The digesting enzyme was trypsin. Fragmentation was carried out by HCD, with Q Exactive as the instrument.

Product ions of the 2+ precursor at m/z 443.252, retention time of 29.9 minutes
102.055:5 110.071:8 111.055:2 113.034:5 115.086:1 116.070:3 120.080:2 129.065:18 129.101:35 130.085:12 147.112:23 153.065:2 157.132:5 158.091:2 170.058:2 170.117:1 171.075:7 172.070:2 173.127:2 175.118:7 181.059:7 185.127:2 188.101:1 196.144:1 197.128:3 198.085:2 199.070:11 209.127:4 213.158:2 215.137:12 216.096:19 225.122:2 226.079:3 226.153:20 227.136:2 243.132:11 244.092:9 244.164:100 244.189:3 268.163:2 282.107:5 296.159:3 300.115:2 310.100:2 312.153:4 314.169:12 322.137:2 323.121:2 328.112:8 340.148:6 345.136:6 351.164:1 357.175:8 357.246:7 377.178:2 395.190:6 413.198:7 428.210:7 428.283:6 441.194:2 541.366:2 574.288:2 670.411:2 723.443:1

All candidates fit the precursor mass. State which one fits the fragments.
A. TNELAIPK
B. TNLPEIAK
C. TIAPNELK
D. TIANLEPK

Option A: TNELAIPK. b and y ions matched: 8 for A, 3 for B, 2 for C and 3 for D.

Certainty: 99%
Labelled peaks: {"E immonium": 102.06, "y1-H2O": 129.10, "y1-NH3": 130.09, "y1": 147.11, "internal-LA-CO": 157.13, "internal-LA": 185.13, "a2": 188.10, "b2-H2O": 198.09, "b2-NH3": 199.07, "internal-EL-CO": 215.14, "b2": 216.10, "internal-EL-H2O": 225.12, "internal-NE-H2O": 226.08, "y2-H2O": 226.15, "y2-NH3": 227.14, "internal-EL": 243.13, "internal-NE": 244.09, "y2": 244.16, "internal-ELA-H2O": 296.16, "internal-ELA": 314.17, "b3-NH3": 328.11, "b3": 345.14, "internal-NEL": 357.18, "y3": 357.25, "internal-NELA": 428.21, "y4": 428.28, "b4-NH3": 441.19, "y5": 541.37, "y6": 670.41}